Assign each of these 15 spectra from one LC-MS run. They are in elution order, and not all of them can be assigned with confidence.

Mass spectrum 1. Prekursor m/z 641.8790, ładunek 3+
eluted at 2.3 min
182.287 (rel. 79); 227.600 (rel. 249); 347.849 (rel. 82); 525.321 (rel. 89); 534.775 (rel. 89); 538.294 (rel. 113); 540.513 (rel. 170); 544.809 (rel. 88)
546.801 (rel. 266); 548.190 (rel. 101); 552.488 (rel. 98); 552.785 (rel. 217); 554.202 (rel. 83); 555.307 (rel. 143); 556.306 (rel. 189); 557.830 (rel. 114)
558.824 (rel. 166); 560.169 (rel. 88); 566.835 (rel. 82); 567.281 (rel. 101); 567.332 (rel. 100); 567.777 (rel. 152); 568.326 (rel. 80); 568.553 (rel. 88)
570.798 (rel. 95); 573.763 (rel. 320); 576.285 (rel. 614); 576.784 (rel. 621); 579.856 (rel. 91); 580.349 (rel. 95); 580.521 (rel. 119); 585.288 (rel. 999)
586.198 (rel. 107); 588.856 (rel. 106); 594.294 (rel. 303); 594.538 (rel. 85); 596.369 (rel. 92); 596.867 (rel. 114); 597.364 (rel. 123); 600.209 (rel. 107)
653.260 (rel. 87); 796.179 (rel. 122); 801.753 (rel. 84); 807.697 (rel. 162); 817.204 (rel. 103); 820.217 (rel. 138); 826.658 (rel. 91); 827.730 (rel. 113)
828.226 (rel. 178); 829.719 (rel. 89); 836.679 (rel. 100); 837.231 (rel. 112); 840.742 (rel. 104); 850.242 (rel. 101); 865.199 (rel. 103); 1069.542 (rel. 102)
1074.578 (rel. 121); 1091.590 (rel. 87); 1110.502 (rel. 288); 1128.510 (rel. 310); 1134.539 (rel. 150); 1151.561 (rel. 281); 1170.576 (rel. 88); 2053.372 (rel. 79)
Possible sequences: no peptide assigned
Observed mass: 1922.615 Da

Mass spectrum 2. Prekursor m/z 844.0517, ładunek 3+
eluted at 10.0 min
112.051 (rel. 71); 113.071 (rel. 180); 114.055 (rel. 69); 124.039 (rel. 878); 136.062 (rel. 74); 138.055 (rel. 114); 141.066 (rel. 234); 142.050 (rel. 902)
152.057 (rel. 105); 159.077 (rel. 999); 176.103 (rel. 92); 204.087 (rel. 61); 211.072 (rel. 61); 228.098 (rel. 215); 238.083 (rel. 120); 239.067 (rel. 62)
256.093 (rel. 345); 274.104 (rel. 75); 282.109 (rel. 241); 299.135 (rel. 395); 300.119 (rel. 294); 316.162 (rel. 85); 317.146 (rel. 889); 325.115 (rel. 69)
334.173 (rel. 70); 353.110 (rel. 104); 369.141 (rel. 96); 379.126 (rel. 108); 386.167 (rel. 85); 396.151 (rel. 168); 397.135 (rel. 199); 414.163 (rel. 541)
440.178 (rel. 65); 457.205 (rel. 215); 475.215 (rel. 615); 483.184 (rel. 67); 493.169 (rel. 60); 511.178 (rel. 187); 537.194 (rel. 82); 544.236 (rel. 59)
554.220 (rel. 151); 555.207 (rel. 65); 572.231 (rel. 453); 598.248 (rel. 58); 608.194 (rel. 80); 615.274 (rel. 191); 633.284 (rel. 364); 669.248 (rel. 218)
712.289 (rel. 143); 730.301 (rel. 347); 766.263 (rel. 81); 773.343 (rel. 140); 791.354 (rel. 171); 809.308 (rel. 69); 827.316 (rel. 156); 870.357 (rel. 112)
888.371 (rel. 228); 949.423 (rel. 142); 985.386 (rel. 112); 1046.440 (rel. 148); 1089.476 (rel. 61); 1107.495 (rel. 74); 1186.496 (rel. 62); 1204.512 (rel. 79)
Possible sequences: unknown
Observed mass: 2529.133 Da

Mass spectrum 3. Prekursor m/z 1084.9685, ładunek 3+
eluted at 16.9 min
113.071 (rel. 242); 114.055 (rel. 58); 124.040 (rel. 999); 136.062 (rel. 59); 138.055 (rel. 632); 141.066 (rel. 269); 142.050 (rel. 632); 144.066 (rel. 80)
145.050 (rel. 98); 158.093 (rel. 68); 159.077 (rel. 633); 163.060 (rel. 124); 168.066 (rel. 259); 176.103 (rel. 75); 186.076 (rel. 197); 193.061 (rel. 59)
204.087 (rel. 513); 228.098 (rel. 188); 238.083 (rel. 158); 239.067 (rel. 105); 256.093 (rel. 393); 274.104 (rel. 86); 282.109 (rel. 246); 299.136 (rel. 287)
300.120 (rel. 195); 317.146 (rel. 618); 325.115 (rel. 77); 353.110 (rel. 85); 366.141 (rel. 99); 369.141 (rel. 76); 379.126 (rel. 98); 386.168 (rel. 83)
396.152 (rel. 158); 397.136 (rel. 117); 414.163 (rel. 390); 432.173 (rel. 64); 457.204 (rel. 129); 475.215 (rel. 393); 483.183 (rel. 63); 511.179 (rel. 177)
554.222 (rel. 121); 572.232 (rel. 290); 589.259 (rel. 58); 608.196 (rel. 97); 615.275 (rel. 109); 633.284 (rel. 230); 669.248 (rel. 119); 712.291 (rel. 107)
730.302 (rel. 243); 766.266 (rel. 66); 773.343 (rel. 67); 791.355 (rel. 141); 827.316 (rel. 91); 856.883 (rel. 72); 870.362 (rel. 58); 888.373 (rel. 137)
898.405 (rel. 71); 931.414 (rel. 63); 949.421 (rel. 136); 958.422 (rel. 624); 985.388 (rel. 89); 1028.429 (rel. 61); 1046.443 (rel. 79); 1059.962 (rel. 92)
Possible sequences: {"[TMT6plex]-DEDEDFLPLDATPPK[TMT6plex]AK[TMT6plex]IPPK[TMT6plex]": "45%", "[TMT6plex]-PQGM[Oxidation]FAPPQVSSPVQEK[TMT6plex]RDILPK[TMT6plex]": "5%"}
Another sequence also explains some of the peaks.
Observed mass: 3251.884 Da
Fragment assignments, assuming the first: b3 at 589.259

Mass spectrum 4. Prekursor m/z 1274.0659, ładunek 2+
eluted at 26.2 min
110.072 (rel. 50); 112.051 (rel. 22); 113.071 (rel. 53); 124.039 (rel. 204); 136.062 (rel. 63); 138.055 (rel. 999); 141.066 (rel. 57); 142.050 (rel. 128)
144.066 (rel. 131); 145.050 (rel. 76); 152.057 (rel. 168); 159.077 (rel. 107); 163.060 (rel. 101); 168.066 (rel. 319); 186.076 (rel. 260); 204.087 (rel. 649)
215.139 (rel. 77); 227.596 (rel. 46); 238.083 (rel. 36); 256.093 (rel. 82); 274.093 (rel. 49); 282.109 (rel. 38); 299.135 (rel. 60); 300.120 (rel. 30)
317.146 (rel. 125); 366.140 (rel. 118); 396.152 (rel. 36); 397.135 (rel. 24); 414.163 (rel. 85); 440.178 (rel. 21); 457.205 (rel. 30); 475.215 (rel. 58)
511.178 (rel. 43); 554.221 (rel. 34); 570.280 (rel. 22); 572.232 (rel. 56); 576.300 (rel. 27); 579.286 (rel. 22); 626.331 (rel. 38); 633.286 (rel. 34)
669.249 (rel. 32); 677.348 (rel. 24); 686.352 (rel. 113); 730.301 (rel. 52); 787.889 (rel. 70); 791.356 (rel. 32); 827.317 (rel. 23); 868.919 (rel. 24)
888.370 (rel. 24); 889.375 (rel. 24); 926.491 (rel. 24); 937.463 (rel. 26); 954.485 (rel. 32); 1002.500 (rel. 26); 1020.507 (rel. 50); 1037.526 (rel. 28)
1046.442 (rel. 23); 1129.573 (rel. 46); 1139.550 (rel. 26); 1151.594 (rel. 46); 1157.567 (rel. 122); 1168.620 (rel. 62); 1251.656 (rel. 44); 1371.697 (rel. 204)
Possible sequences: unknown
Observed mass: 2546.117 Da

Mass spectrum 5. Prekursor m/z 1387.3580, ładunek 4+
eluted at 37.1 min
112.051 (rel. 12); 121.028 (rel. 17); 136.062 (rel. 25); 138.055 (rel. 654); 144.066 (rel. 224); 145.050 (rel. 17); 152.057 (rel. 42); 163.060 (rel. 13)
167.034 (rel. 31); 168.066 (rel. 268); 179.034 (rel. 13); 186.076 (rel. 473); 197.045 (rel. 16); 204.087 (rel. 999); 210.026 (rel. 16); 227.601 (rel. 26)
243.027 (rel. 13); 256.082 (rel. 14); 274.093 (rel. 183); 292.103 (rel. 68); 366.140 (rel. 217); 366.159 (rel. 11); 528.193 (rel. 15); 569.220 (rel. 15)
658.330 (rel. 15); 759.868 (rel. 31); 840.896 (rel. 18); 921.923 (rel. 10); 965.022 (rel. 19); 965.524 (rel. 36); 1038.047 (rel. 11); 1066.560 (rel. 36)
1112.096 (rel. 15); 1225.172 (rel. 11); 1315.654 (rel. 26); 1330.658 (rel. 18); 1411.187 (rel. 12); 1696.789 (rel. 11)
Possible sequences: no confident match
Observed mass: 5545.403 Da

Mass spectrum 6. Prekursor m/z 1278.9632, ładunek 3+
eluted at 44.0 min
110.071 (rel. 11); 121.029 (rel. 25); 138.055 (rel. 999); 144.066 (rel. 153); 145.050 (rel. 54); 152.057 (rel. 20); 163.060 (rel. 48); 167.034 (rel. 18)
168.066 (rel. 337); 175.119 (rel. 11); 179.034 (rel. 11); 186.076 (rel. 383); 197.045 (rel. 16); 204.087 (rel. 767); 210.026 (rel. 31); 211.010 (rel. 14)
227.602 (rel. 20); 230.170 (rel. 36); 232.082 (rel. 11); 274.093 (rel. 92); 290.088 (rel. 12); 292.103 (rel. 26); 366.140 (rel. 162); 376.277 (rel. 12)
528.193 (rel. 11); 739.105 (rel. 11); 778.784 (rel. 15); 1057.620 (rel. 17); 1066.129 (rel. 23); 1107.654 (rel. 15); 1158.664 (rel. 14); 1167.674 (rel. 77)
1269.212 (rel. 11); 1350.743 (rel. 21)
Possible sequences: no peptide assigned
Observed mass: 3833.868 Da

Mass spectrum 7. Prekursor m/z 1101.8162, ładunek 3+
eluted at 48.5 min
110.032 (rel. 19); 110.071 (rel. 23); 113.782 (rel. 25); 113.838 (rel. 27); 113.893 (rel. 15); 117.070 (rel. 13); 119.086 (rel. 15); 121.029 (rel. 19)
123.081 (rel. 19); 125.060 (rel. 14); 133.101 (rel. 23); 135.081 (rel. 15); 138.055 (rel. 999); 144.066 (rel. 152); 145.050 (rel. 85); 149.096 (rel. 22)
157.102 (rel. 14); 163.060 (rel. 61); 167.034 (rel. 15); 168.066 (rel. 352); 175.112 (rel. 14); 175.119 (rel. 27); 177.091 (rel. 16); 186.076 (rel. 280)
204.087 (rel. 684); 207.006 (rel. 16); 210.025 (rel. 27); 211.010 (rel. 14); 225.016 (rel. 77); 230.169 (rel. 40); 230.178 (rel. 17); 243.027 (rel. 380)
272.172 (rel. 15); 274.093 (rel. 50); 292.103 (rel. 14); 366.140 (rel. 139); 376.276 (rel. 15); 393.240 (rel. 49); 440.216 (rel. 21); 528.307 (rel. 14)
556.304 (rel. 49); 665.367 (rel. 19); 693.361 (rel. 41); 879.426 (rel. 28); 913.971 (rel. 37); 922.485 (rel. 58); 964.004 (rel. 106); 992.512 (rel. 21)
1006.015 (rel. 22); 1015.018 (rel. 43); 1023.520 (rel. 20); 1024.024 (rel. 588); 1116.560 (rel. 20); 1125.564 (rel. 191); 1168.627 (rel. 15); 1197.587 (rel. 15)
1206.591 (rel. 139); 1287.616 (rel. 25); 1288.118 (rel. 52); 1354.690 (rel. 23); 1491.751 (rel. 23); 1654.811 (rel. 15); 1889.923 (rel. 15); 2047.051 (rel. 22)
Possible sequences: no reliable match
Observed mass: 3302.427 Da

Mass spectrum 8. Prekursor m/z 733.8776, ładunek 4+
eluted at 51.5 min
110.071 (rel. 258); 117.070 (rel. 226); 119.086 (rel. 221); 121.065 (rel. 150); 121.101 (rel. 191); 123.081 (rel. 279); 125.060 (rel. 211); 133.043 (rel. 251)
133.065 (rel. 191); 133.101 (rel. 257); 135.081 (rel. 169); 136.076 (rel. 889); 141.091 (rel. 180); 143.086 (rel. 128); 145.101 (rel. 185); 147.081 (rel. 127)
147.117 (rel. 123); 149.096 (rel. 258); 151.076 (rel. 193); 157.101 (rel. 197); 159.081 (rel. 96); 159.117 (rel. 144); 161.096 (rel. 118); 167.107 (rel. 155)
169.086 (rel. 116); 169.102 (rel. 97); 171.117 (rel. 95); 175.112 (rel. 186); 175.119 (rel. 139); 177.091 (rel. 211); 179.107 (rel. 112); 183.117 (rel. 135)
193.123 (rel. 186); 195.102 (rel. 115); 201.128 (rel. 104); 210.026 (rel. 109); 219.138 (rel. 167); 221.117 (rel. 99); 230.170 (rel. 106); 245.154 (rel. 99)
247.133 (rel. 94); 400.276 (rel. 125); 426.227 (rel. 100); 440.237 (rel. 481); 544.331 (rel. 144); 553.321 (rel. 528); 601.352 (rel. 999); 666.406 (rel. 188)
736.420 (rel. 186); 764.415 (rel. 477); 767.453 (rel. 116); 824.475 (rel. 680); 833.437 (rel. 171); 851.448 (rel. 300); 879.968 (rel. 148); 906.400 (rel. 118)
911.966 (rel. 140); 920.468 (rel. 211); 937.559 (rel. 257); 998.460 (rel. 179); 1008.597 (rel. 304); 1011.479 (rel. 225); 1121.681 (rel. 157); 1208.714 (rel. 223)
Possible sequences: {"[TMT6plex]-AVSGGYSC[Carbamidomethyl]VTM[Oxidation]GGDHSLAIGTIIGHAR": "98%"}
Precursor error: +9.5 ppm
Bonds covered: 17 of 26
Protein match: Arginase-2, mitochondrial (Arg2, O08691)
Observed mass: 2931.481 Da
Fragment assignments: H immonium at 110.071, C(cam) immonium at 133.043, Y immonium at 136.076, y1 at 175.119, whole tag at 230.170, b2 at 400.276, y4 at 440.237, b4 at 544.331, y5 at 553.321, b5 at 601.352, y6 at 666.406, a6 at 736.420, b6 at 764.415, y7 at 767.453, y8 at 824.475, b7-18 at 833.437, b7 at 851.448, y18-64^2 at 879.968, b16^2 at 906.400, y18^2 at 911.966, y9 at 937.559, b18^2 at 998.460, y10 at 1008.597, b8 at 1011.479, y11 at 1121.681, y12 at 1208.714

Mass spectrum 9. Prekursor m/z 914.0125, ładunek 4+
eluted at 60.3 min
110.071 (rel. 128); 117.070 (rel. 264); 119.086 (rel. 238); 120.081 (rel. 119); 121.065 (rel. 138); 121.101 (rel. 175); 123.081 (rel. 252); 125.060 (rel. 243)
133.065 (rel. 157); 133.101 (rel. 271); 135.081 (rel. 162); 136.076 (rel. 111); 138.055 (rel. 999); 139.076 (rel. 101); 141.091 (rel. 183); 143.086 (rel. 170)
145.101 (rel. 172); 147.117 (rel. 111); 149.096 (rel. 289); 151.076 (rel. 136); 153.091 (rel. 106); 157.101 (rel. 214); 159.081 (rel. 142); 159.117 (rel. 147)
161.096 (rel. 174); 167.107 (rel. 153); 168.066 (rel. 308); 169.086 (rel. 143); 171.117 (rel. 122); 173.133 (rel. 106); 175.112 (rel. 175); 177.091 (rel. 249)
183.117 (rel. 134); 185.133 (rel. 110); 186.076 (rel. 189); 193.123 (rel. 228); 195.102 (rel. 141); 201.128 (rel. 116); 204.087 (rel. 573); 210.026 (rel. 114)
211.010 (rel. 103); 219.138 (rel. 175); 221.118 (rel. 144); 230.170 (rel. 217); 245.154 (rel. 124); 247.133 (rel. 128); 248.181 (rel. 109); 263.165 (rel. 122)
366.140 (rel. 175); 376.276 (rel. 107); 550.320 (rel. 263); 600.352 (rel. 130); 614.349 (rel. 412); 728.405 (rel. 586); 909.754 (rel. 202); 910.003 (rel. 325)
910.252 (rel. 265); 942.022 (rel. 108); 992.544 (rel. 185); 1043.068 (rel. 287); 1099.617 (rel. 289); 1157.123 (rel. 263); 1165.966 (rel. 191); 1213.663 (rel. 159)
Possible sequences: {"[TMT6plex]-SC[Carbamidomethyl]VLK[TMT6plex]RPRNEALAEDDLLSQYSSVSK[TMT6plex]": "40%"}
Observed mass: 3652.021 Da
Fragment assignments: Y immonium at 136.076, whole tag at 230.170, y1 at 376.276, y9^2 at 614.349, y11^2 at 728.405, prec-17^4 at 909.754, prec-17^4 13C at 910.003, prec-17^4 13C2 at 910.252, b15^2 at 1099.617, b16^2 at 1157.123, b17^2 at 1213.663

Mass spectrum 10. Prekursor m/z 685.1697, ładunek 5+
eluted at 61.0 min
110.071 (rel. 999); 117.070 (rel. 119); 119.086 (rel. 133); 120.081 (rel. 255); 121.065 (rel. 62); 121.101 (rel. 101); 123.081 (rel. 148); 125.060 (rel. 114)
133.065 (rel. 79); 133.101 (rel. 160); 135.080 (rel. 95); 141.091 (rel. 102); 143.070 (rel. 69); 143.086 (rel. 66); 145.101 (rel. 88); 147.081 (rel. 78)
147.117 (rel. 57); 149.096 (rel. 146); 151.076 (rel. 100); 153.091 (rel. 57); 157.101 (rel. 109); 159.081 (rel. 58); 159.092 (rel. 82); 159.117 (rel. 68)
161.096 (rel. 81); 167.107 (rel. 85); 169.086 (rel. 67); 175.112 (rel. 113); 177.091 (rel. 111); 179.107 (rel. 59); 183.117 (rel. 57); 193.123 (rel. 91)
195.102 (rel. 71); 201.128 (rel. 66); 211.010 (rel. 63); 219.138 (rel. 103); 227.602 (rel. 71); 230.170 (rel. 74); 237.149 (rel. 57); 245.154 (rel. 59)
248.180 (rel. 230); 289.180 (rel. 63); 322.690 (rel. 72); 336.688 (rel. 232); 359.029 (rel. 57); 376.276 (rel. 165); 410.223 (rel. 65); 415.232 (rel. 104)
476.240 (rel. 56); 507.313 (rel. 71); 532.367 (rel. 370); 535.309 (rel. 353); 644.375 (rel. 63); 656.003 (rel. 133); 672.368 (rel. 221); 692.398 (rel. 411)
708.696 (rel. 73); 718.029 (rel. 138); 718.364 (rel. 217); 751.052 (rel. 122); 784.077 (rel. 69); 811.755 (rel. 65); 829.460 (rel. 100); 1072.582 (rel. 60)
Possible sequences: no peptide assigned
Observed mass: 3420.812 Da

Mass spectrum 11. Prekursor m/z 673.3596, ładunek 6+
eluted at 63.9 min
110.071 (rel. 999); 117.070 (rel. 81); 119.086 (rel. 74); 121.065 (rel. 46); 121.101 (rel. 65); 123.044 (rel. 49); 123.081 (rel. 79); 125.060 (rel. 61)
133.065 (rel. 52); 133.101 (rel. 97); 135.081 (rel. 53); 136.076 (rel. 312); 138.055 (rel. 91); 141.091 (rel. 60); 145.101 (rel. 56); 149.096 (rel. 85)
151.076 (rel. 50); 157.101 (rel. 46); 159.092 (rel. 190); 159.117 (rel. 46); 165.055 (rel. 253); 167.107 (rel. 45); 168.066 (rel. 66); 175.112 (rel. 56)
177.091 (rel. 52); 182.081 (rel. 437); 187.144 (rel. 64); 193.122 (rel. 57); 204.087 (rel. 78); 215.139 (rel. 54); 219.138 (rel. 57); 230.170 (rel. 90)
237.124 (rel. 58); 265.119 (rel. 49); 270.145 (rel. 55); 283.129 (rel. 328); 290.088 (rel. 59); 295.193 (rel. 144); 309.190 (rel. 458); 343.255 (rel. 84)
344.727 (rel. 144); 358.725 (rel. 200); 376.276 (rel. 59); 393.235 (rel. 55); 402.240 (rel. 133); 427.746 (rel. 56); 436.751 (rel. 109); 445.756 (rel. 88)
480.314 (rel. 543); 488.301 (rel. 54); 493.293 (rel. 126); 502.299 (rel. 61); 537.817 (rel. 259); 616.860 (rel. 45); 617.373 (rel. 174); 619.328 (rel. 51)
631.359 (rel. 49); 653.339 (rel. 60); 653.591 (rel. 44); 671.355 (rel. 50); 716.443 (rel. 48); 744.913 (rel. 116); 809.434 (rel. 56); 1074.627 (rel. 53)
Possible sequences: {"[TMT6plex]-LHHVSSLAWLDEHTLVTTSHDASVK[TMT6plex]EWTITY": "90%"}
Precursor error: +4.8 ppm
Bonds covered: 13 of 30
Protein match: WD repeat-containing protein 1 (Wdr1, O88342)
Observed mass: 4034.114 Da
Fragment assignments: H immonium at 110.071, Y immonium at 136.076, W immonium at 159.092, y1 at 182.081, int(TL-28) at 187.144, int(TL) at 215.139, whole tag at 230.170, y2-18 at 265.119, y2 at 283.129, b3^2 at 309.190, b1 at 343.255, b4^2 at 358.725, b5-18^2 at 393.235, b5^2 at 402.240, b6-18^2 at 436.751, b6^2 at 445.756, b2 at 480.314, b7-18^2 at 493.293, b7^2 at 502.299, b8^2 at 537.817, b3 at 617.373, b14^3 at 619.328, b4 at 716.443, b11^2 at 744.913, b12^2 at 809.434, b8 at 1074.627

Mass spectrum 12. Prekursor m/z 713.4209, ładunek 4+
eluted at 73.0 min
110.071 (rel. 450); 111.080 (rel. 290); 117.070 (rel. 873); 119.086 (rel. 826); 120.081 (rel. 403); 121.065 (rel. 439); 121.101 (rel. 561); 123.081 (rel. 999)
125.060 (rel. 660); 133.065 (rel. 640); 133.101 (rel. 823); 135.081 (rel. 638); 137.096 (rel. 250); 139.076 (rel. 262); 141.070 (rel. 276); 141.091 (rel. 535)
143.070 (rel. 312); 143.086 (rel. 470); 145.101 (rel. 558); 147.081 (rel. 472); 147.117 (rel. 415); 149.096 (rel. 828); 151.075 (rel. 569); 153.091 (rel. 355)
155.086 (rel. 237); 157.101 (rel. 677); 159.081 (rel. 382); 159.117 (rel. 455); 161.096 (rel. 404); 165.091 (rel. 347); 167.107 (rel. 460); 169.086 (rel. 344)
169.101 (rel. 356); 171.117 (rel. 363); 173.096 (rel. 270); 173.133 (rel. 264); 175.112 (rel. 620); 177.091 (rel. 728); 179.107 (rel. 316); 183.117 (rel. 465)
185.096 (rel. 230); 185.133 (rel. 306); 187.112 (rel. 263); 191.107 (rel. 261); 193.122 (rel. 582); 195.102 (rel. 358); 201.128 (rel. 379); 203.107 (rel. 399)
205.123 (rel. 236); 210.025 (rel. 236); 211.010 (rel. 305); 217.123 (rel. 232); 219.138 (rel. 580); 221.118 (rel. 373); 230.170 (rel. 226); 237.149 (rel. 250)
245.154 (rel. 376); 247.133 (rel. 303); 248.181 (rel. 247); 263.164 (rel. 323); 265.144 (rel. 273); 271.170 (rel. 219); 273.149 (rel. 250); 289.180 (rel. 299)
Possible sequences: not identified
Observed mass: 2849.654 Da

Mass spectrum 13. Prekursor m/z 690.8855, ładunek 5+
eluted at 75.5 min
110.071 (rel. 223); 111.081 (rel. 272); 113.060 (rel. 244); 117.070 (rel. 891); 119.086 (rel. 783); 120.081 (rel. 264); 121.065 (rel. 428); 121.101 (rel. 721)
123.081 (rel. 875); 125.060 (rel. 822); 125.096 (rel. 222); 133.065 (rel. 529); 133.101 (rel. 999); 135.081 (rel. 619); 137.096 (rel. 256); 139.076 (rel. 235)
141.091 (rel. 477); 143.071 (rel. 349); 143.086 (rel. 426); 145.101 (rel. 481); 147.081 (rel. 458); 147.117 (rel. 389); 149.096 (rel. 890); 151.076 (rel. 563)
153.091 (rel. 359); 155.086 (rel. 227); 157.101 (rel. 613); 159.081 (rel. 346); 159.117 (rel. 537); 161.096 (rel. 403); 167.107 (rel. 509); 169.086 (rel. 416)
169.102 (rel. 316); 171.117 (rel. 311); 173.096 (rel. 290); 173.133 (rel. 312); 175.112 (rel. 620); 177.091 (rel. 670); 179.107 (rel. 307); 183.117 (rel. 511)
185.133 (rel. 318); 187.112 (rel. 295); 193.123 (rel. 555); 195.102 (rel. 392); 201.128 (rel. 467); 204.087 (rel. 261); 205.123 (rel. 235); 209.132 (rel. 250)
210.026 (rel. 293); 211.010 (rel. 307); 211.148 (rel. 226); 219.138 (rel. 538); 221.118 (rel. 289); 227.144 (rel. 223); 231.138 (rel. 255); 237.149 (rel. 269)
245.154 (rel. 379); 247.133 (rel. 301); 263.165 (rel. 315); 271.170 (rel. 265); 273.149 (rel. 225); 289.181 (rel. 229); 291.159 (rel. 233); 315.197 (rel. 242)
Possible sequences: no confident match
Observed mass: 3449.391 Da

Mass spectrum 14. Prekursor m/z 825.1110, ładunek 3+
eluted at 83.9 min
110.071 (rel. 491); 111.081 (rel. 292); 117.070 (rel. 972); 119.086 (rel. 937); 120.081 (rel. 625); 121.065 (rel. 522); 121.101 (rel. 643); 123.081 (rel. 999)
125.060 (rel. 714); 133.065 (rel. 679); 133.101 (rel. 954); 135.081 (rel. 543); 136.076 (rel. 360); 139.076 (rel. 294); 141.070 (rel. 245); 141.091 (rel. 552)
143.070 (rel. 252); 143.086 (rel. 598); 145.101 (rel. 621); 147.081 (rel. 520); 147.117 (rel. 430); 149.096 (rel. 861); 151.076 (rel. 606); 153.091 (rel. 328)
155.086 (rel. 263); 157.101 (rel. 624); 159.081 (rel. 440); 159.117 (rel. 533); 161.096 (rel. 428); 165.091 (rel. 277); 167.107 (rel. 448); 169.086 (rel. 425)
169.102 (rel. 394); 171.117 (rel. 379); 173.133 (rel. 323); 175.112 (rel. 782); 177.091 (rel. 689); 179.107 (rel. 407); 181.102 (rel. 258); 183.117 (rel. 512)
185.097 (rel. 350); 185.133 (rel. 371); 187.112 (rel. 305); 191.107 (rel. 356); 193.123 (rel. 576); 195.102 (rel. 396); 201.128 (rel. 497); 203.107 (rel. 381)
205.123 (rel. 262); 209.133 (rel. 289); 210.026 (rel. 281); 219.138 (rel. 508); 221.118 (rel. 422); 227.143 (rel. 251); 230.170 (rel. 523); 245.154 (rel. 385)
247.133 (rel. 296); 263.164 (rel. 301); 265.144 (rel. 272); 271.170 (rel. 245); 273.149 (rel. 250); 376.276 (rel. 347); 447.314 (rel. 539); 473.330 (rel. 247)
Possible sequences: {"[TMT6plex]-FTLSC[Carbamidomethyl]TETLMSELGNIAK[TMT6plex]": "30%"}
Observed mass: 2472.311 Da
Fragment assignments: F immonium at 120.081, whole tag at 230.170, y1 at 376.276, y2 at 447.314

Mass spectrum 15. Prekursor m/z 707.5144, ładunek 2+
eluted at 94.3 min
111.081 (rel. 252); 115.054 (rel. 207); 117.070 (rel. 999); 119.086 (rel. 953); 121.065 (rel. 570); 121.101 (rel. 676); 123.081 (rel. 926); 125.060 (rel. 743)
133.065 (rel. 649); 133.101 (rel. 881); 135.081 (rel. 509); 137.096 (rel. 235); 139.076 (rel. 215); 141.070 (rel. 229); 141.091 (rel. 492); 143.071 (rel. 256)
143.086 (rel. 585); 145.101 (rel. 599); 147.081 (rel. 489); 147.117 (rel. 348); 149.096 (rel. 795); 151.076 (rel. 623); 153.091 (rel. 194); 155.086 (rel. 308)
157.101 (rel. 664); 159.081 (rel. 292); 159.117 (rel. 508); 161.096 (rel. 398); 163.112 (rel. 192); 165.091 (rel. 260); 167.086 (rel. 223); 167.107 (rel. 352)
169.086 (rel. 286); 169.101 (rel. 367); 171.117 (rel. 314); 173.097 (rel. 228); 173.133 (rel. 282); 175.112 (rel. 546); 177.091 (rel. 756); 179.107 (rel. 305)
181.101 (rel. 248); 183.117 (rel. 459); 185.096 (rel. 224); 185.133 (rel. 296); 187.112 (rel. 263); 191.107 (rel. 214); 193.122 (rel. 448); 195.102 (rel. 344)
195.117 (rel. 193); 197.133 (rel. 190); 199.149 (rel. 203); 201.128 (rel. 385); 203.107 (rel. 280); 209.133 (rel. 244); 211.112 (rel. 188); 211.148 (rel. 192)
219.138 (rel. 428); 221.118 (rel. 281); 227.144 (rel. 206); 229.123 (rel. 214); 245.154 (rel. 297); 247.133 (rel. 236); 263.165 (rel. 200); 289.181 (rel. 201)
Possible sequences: unknown
Observed mass: 1413.014 Da

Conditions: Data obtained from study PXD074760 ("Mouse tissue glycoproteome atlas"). Source species: Mus musculus. This study builds a tissue-resolved N-glycoproteome and proteome atlas of adult male and female C57BL/6N mice across 19 tissues to find sex-linked glycosylation differences. For each tissue, digests from five male and five female mice plus a pooled reference were TMT11plex-labelled, then analysed as HILIC-enriched glycopeptide and unenriched peptide fractions. The sample: strain: C57BL/6N; material: small intestine; extract: glycopeptide enriched (ZIC-HILIC); sex: 5 male and 5 female mice plus pooled reference in one TMT set. The digestion used trypsin. Spectra were acquired by HCD fragmentation; the instrument was Orbitrap Exploris 240.